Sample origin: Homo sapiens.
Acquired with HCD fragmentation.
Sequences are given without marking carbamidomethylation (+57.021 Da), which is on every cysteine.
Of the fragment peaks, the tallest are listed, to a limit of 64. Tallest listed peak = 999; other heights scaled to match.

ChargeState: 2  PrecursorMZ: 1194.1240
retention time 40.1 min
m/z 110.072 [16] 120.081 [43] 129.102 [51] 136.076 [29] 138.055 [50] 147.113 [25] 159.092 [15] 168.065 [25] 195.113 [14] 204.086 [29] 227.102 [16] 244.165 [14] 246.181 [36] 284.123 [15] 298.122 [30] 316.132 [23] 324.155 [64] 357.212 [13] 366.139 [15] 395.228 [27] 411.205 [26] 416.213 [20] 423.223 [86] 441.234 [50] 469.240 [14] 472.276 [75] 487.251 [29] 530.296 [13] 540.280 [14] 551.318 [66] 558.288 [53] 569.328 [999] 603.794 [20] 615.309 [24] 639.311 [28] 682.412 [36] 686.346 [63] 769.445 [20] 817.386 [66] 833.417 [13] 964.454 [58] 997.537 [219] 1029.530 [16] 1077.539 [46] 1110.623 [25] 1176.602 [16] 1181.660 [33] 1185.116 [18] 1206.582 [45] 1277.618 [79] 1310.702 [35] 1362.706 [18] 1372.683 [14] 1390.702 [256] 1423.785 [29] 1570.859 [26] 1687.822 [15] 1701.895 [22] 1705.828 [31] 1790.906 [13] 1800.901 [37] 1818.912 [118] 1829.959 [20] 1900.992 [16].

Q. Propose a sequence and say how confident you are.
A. {"KGTEAAGAMFLEAIPMSIPPEVK": 0.99}

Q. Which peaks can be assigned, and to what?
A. 120.081 is immonium F, 129.102 is y_1-H2O+, 147.113 is y_1+, 195.113 is int(PP), 227.102 is int(PE), 246.181 is y_2+, 298.122 is int(PMS-H2O), 316.132 is int(PMS), 324.155 is int(PPE), 357.212 is y_3-H2O+, 395.228 is int(SIPP), 416.213 is b_4+, 423.223 is int(PPEV), 469.240 is b_5-H2O+, 472.276 is y_4+, 487.251 is b_5+, 530.296 is a_6+, 540.280 is b_6-H2O+, 551.318 is y_5-H2O+, 558.288 is b_6+, 569.328 is y_5+, 603.794 is b_12++, 615.309 is b_7+, 639.311 is b_13++, 682.412 is y_6+, 686.346 is b_8+, 769.445 is y_7+, 817.386 is b_9+, 964.454 is b_10+, 997.537 is y_9+, 1077.539 is b_11+, 1110.623 is y_10+, 1181.660 is y_11+, 1185.116 is parent-H2O++, 1206.582 is b_12+, 1277.618 is b_13+, 1310.702 is y_12+, 1362.706 is a_14+, 1372.683 is b_14-H2O+, 1390.702 is b_14+, 1423.785 is y_13+, 1570.859 is y_14+, 1687.822 is b_17-H2O+, 1701.895 is y_15+, 1705.828 is b_17+, 1790.906 is a_18+, 1800.901 is b_18-H2O+, 1818.912 is b_18+, 1829.959 is y_17+, 1900.992 is y_18+

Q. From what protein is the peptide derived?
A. Alpha-1-antitrypsin (SERPINA1, P01009), residues 367 to 389.

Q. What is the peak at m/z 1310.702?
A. The ion y_12+ accounts for m/z 1310.702: the last 12 residues (EAIPMSIPPEVK), charge 1+.

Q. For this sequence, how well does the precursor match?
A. The calculated value is m/z 1194.1211, and the resulting error is +2.4 ppm.